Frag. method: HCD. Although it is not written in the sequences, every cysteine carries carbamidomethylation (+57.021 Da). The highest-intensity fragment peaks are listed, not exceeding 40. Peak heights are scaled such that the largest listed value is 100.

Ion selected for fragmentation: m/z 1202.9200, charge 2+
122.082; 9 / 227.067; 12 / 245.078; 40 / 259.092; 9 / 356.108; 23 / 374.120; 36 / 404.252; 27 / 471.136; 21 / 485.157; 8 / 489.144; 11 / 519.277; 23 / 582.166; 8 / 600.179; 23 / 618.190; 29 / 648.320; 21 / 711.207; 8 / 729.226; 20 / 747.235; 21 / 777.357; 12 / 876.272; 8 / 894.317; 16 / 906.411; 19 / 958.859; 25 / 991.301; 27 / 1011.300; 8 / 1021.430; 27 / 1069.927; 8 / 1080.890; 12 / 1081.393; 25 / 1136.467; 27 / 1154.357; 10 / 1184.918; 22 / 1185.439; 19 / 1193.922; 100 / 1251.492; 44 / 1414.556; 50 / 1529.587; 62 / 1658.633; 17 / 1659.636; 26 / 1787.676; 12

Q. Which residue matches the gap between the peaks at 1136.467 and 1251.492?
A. The peaks are 115.025 apart, matching aspartate (D) with residue mass 115.027.

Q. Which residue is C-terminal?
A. The residue is lysine (K).

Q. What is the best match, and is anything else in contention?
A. EDEDEEEDYDDDEEEDKEK
Probability: 90%

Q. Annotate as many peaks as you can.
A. 227.067 -> b2-H2O; 245.078 -> b2; 259.092 -> int. EE; 356.108 -> b3-H2O; 374.120 -> b3; 404.252 -> y3; 471.136 -> b4-H2O; 489.144 -> b4; 519.277 -> y4; 600.179 -> b5-H2O; 618.190 -> b5; 648.320 -> y5; 729.226 -> b6-H2O; 747.235 -> b6; 777.357 -> y6; 876.272 -> b7; 894.317 -> y14++; 906.411 -> y7; 958.859 -> y15++; 991.301 -> b8; 1021.430 -> y8; 1080.890 -> y17++; 1081.393 -> y17++ M+1; 1136.467 -> y9; 1154.357 -> b9; 1193.922 -> precursor-H2O++; 1251.492 -> y10; 1414.556 -> y11; 1529.587 -> y12; 1658.633 -> y13; 1659.636 -> y13 M+1; 1787.676 -> y14

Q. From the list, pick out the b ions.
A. b2, b3, b4, b5, b6, b7, b8 and b9.

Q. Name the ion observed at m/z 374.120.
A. The ion b3 accounts for m/z 374.120: the first 3 residues (EDE), charge 1+.

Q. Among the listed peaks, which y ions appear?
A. y3, y4, y5, y6, y7, y8, y9, y10, y11, y12, y13, y14, y15 and y17.